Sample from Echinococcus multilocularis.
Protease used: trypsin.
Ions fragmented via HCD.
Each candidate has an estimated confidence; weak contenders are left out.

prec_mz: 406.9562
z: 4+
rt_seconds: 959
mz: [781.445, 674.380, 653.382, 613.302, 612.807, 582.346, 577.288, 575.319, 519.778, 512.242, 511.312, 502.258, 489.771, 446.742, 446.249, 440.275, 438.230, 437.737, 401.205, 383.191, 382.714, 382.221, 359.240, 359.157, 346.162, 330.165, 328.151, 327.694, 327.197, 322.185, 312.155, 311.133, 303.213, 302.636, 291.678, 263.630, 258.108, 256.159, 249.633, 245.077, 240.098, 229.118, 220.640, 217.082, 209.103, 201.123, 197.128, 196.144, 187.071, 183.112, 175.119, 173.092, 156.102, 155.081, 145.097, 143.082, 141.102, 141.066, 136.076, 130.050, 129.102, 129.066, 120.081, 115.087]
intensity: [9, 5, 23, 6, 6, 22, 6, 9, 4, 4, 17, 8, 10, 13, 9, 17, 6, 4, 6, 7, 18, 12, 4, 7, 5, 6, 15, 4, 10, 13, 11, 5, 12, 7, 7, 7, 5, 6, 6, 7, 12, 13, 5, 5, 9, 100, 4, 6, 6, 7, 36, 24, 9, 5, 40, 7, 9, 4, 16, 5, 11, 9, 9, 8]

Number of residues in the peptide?
A total of 15 residues.

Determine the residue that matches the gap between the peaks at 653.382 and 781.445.
The gap is 128.063, which matches glutamine (Q), residue mass 128.059.

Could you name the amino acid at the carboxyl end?
R, arginine.

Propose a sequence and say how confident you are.
1. DITAADEQQAAAHKR [99%]

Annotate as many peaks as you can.
ion	m/z
a2	201.123
int. TA-CO	145.097
y1	175.119
int. TA	173.092
y6	653.382
y5	582.346
y7-NH3++	382.714
y3	440.275
y4	511.312
b2	229.118
y8-NH3++	446.742
y2	303.213
int. EQ-H2O	240.098
b3-H2O	312.155
y6++	327.197
int. AH	209.103
y7	781.445
int. AA-CO	115.087
b4-H2O	383.191
int. TAAD	359.157
y5++	291.678
int. DE	245.077
int. AA	143.082
y10++	577.288
y4++	256.159
b4	401.205
y11++	612.807
int. AD	187.071
b3	330.165
int. EQ	258.108
y3++	220.640
int. DE-CO	217.082
int. TA-H2O	155.081
y9++	519.778

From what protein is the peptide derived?
Sorting nexin 6 (EmuJ_000380100, A0A068Y2L7), residues 356 to 370.

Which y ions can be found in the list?
y1, y2, y3, y4, y5, y6, y7, y9, y10 and y11.